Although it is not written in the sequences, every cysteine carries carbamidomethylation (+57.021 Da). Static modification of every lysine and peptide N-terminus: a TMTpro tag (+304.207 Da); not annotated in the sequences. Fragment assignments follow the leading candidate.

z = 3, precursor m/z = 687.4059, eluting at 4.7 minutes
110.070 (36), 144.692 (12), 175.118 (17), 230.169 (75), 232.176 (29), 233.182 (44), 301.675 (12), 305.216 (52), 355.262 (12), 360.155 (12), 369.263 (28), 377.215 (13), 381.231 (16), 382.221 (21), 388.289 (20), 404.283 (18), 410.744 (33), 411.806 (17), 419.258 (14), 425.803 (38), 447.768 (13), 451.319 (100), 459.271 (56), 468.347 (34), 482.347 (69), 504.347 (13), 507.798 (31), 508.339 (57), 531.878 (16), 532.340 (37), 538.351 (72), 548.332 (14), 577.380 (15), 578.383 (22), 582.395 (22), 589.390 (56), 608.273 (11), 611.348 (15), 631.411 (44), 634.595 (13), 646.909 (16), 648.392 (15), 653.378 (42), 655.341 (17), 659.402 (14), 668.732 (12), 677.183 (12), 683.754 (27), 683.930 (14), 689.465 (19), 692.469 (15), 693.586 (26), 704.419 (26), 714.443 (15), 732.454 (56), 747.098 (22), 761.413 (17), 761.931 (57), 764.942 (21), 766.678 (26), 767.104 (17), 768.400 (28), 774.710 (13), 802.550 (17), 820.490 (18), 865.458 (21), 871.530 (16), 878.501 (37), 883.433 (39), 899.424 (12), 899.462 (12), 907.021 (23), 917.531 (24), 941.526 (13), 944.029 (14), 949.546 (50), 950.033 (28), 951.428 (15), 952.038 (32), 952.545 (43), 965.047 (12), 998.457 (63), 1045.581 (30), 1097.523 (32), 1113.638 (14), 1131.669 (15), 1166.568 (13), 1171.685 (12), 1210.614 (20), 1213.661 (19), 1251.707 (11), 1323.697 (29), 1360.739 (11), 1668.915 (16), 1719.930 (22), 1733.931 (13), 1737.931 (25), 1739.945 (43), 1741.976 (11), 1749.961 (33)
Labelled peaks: y1 (451.319), y2 (538.351), b3++ (482.347), y6 (998.457), b8++ (761.931), b5++ (589.390), intact tag (305.216), y3 (653.378), y5 (883.433), b2++ (425.803), y7 (1097.523), y9 (1323.697), y4 (768.400), b1++ (369.263), b7++ (704.419), y8 (1210.614), b6++ (646.909), b4++ (531.878)
Best candidate: KIIVDDDDSK
Match probability: 0.99
Other possibilities: none close
Mods: only the fixed ones; Chemical formula: C72[13C]21H157N15[15N]6O29; Theoretical neutral mass: 2059.1983 Da; Mass error: -1.2 ppm; Intensity explained: 30%; Backbone bonds with an ion: 9 of 9; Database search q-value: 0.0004; Source protein: Maspardin (SPG21, Q9NZD8); Residues: 21-30; Protein's organism: Homo sapiens; Observed mass: 2059.196 Da

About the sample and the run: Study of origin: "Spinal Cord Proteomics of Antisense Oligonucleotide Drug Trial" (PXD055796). In terms of species, the sample is from Homo sapiens. Recorded for this sample: run type: fraction series; material: spinal cord tissue; extract: high-pH reversed-phase peptide fraction; fraction: 86. Proteins were proteolysed with trypsin. MS2 spectra: HCD, acquired on Orbitrap Astral.